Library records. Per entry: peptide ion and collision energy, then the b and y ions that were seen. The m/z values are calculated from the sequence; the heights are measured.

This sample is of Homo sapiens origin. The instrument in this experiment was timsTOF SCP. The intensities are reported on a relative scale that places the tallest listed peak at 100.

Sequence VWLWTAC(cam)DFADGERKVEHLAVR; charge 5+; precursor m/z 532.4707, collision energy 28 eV
<pre>
peak 286.155 43 <b2>
peak 298.187 45 <y5²⁺>
peak 345.224 30 <y3>
peak 399.239 48 <b3>
peak 458.309 6 <y4>
peak 554.341 67 <y9²⁺>
peak 585.318 47 <b4>
peak 595.367 22 <y5>
peak 618.862 67 <y10²⁺>
peak 647.373 100 <y11²⁺>
peak 686.366 57 <b5>
peak 724.410 43 <y6>
peak 740.405 25 <y13²⁺>
peak 813.939 35 <y14²⁺>
peak 823.478 14 <y7>
peak 871.453 26 <y15²⁺>
peak 951.468 44 <y16²⁺>
peak 951.573 16 <y8>
</pre>

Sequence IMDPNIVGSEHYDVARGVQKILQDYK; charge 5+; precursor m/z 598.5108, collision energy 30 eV
<pre>
peak 310.176 60 <y2>
peak 360.159 73 <b3>
peak 425.203 62 <y3>
peak 457.212 43 <b4>
peak 553.262 92 <y4>
peak 571.254 67 <b5>
peak 666.346 56 <y5>
peak 684.339 29 <b6>
peak 759.444 81 <y13²⁺>
peak 898.489 84 <y15²⁺>
peak 1041.507 100 <b19²⁺>
peak 1075.055 44 <y18²⁺>
</pre>

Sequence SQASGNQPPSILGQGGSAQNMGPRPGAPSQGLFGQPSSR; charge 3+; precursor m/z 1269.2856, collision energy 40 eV
<pre>
peak 673.290 63 <b7>
peak 770.343 77 <b8>
peak 778.384 40 <y7>
peak 869.953 100 <y17²⁺>
peak 891.468 27 <y8>
peak 954.428 66 <b10>
peak 963.984 62 <y19²⁺>
</pre>

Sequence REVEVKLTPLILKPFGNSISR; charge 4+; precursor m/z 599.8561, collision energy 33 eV
<pre>
peak 262.151 11 <y2>
peak 371.216 40 <b6²⁺>
peak 375.235 23 <y3>
peak 385.219 22 <b3>
peak 427.758 33 <b7²⁺>
peak 439.230 60 <y8²⁺>
peak 478.282 30 <b8²⁺>
peak 503.277 100 <y9²⁺>
peak 514.262 33 <b4>
peak 526.809 36 <b9²⁺>
peak 576.310 10 <y5>
peak 583.351 26 <b10²⁺>
peak 613.330 88 <b5>
peak 616.362 29 <y11²⁺>
peak 633.331 58 <y6>
peak 639.893 33 <b11²⁺>
peak 672.904 37 <y12²⁺>
peak 721.430 29 <y13²⁺>
peak 741.425 31 <b6>
peak 771.954 27 <y14²⁺>
peak 780.400 36 <y7>
peak 828.496 11 <y15²⁺>
peak 854.509 21 <b7>
peak 877.453 71 <y8>
peak 955.557 41 <b8>
peak 1005.548 22 <y9>
peak 1011.591 5 <b18²⁺>
peak 1111.649 32 <b20²⁺>
peak 1118.632 20 <y10>
</pre>

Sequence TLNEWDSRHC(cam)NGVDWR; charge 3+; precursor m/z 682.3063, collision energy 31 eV
<pre>
peak 215.139 42 <b2>
peak 329.182 18 <b3>
peak 361.198 98 <y2>
peak 458.225 61 <b4>
peak 476.225 6 <y3>
peak 522.227 52 <y8²⁺>
peak 600.278 30 <y9²⁺>
peak 643.794 67 <y10²⁺>
peak 644.304 53 <b5>
peak 701.307 44 <y11²⁺>
peak 735.813 67 <b12²⁺>
peak 746.358 31 <y6>
peak 785.347 41 <b13²⁺>
peak 794.347 52 <y12²⁺>
peak 842.860 74 <b14²⁺>
peak 846.363 16 <b7>
peak 858.868 33 <y13²⁺>
peak 906.389 24 <y7>
peak 915.890 100 <y14²⁺>
peak 972.432 58 <y15²⁺>
</pre>

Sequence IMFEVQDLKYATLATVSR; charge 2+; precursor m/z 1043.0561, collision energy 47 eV
<pre>
peak 262.151 16 <y2>
peak 361.219 95 <y3>
peak 392.200 81 <b3>
peak 521.243 52 <b4>
peak 533.304 61 <y5>
peak 818.473 36 <y8>
peak 981.536 100 <y9>
</pre>

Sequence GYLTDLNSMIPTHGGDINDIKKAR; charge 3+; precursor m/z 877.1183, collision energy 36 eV
<pre>
peak 334.176 41 <b3>
peak 374.251 32 <y3>
peak 550.251 16 <b5>
peak 662.360 100 <y12²⁺>
peak 663.335 41 <b6>
peak 761.410 23 <y14²⁺>
peak 864.410 8 <b8>
peak 883.473 77 <y16²⁺>
peak 1007.962 69 <b19²⁺>
peak 1148.589 50 <y21²⁺>
</pre>

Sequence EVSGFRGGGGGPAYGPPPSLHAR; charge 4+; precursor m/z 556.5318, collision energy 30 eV
<pre>
peak 229.118 52 <b2>
peak 340.696 44 <y6²⁺>
peak 373.172 62 <b4>
peak 383.215 69 <y3>
peak 389.222 80 <y7²⁺>
peak 424.206 29 <b9²⁺>
peak 437.748 77 <y8²⁺>
peak 466.259 44 <y9²⁺>
peak 496.299 43 <y4>
peak 565.273 62 <b13²⁺>
peak 583.331 64 <y5>
peak 680.384 46 <y6>
peak 717.368 49 <y15²⁺>
peak 733.363 72 <b7>
peak 777.437 100 <y7>
peak 790.384 19 <b8>
peak 847.406 47 <b9>
peak 852.440 47 <y18²⁺>
peak 874.489 33 <y8>
peak 931.511 56 <y9>
peak 961.449 62 <b11>
</pre>

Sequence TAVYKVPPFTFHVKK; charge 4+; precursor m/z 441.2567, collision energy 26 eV
<pre>
peak 256.171 50 <y4²⁺>
peak 272.160 94 <b3>
peak 374.276 49 <y3>
peak 502.284 100 <b9²⁺>
peak 502.290 74 <y8²⁺>
peak 511.335 86 <y4>
peak 550.816 63 <y9²⁺>
peak 563.319 59 <b5>
peak 759.440 43 <b7>
peak 759.451 40 <y6>
peak 1003.561 37 <b9>
peak 1003.572 64 <y8>
peak 1487.805 9 <b13>
</pre>

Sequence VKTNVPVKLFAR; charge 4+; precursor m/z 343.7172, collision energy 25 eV
<pre>
peak 228.171 30 <b2>
peak 329.218 32 <b3>
peak 393.224 48 <y3>
peak 415.766 100 <y7²⁺>
peak 443.261 36 <b4>
peak 506.309 100 <y4>
peak 599.371 39 <b11²⁺>
peak 634.404 80 <y5>
peak 733.472 53 <y6>
peak 830.525 25 <y7>
</pre>

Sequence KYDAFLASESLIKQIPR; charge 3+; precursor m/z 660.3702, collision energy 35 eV
<pre>
peak 272.172 51 <y2>
peak 292.166 16 <b2>
peak 321.208 21 <y5²⁺>
peak 369.695 18 <b6²⁺>
peak 377.750 15 <y6²⁺>
peak 385.256 47 <y3>
peak 407.193 21 <b3>
peak 434.292 25 <y7²⁺>
peak 448.729 38 <b8²⁺>
peak 477.808 30 <y8²⁺>
peak 478.230 18 <b4>
peak 513.251 22 <b9²⁺>
peak 513.314 45 <y4>
peak 542.330 22 <y9²⁺>
peak 556.767 28 <b10²⁺>
peak 585.846 34 <y10²⁺>
peak 621.364 32 <y11²⁺>
peak 625.298 20 <b5>
peak 641.409 95 <y5>
peak 677.906 50 <y12²⁺>
peak 733.898 22 <b13²⁺>
peak 738.382 43 <b6>
peak 751.440 100 <y13²⁺>
peak 754.493 70 <y6>
peak 786.959 22 <y14²⁺>
peak 797.927 7 <b14²⁺>
peak 809.419 19 <b7>
peak 844.473 54 <y15²⁺>
peak 867.577 35 <y7>
peak 896.451 15 <b8>
peak 926.004 19 <y16²⁺>
peak 954.609 52 <y8>
peak 1025.494 14 <b9>
peak 1083.652 7 <y9>
peak 1112.526 6 <b10>
peak 1170.684 14 <y10>
peak 1225.610 16 <b11>
peak 1241.721 15 <y11>
</pre>

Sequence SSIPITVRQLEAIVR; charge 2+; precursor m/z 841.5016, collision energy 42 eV
<pre>
peak 274.187 100 <y2>
peak 385.208 34 <b4>
peak 458.309 74 <y4>
peak 498.292 90 <b5>
peak 587.351 62 <y5>
peak 599.340 88 <b6>
peak 700.435 75 <y6>
peak 828.494 60 <y7>
</pre>

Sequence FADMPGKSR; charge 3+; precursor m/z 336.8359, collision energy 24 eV
<pre>
peak 262.151 15 <y2>
peak 272.664 73 <y5²⁺>
peak 334.140 27 <b3>
peak 390.246 34 <y3>
peak 447.267 73 <y4>
peak 544.320 100 <y5>
peak 675.361 46 <y6>
</pre>

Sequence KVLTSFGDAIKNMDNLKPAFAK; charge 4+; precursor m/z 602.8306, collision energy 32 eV
<pre>
peak 218.150 77 <y2>
peak 228.171 37 <b2>
peak 341.255 41 <b3>
peak 365.218 48 <y3>
peak 424.729 67 <b8²⁺>
peak 436.255 55 <y4>
peak 442.302 38 <b4>
peak 444.769 68 <y8²⁺>
peak 460.248 68 <b9²⁺>
peak 529.334 18 <b5>
peak 533.308 59 <y5>
peak 567.802 81 <y10²⁺>
peak 624.824 60 <y11²⁺>
peak 661.403 42 <y6>
peak 676.403 25 <b6>
peak 688.871 77 <y12²⁺>
peak 703.379 66 <b13²⁺>
peak 745.413 100 <y13²⁺>
peak 760.893 58 <b14²⁺>
peak 774.487 30 <y7>
peak 780.932 56 <y14²⁺>
peak 848.451 23 <b8>
peak 866.956 33 <y16²⁺>
peak 874.456 38 <b16²⁺>
peak 919.488 38 <b9>
peak 940.490 43 <y17²⁺>
peak 1032.572 27 <b10>
peak 1034.530 45 <y19²⁺>
</pre>